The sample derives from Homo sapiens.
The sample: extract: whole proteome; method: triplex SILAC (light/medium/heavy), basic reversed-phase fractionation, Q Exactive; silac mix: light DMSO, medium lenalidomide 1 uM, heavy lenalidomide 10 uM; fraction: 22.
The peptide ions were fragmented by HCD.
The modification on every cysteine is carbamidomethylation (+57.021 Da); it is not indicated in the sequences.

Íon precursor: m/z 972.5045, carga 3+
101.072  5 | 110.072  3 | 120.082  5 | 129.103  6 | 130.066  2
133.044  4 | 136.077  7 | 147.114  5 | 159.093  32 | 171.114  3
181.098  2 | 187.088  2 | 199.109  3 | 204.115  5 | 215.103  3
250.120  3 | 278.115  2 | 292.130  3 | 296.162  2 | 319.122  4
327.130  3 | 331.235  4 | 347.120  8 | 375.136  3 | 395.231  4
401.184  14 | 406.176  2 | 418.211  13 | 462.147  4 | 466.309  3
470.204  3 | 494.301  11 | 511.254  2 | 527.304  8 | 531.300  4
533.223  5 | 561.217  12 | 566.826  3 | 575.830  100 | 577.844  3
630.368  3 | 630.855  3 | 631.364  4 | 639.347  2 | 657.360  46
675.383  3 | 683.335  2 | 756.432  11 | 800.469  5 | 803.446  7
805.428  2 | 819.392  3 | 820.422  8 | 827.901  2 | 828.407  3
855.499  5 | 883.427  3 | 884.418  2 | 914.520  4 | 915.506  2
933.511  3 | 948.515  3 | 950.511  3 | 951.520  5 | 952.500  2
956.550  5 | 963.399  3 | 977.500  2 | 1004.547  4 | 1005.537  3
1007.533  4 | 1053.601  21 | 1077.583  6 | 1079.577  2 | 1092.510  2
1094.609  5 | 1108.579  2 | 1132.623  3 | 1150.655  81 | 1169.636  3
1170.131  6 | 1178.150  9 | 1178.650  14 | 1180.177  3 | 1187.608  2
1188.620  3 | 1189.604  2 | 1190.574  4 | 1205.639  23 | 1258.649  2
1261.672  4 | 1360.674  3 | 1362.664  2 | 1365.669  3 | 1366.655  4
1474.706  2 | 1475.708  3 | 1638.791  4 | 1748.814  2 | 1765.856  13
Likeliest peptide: VDWCPTGFKVGINYQPPTVVPGGDLAK (confidence 0.99)
Formula: C134H203N33O38S; Monoisotopic mass: 2914.4688 Da; Mass error: +7.9 ppm; Share of listed intensity explained: 74%; Bonds covered: 16 of 26; Neutral mass: 2914.492 Da; Order not shown by the fragments: V1-D2, P5-F8, K9-V10, G11-I12, P21-D24, L25-A26
Interpreted peaks:
Imm-Q	101.07
Imm-F	120.08
y1-18	129.10
Imm-C(cam)	133.04
Imm-Y	136.08
y1	147.11
Imm-W	159.09
int(GI)	171.11
int(PT-18)	181.10
int(PT)	199.11
b2	215.10
int(NY-28)	250.12
int(NY)	278.12
int(YQ)	292.13
int(PPT)	296.16
int(WC-28)	319.12
int(PGGD)	327.13
y3	331.24
int(WC)	347.12
int(PPTV)	395.23
b3	401.18
int(NYQ)	406.18
int(DWC)	462.15
int(PPTVV)	494.30
int(PGGDLA)	511.25
y11^2	527.30
a4	533.22
b4	561.22
y12-18^2	566.83
y12^2	575.83
int(PTGFKV)	630.37
y13-18^2	630.86
y7-18	639.35
y7	657.36
y8	756.43
b14^2	819.39
y9	855.50
b15^2	883.43
y10	956.55
b8	963.40
y11	1053.60
y12	1150.66
y23-17^2	1169.64
y23-17^2 13C	1170.13
y23^2	1178.15
y23^2 13C	1178.65
b10	1190.57
y13-17	1261.67
b12	1360.67
b13	1474.71
b13 13C	1475.71
b15-17	1748.81
b15	1765.86